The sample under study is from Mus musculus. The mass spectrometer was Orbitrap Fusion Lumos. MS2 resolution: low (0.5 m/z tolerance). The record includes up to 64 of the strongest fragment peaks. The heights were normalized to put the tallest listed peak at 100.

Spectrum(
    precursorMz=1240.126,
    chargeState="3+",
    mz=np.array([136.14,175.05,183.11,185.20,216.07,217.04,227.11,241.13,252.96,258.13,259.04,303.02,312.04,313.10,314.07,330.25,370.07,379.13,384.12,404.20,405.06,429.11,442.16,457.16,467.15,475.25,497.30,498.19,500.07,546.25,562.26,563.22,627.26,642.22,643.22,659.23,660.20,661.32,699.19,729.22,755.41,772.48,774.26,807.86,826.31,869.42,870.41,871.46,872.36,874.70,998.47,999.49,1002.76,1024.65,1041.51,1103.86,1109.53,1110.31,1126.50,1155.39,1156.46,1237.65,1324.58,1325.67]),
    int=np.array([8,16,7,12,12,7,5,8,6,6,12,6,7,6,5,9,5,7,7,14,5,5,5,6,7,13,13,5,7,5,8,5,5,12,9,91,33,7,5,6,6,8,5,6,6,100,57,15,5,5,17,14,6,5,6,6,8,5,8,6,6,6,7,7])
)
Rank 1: not identified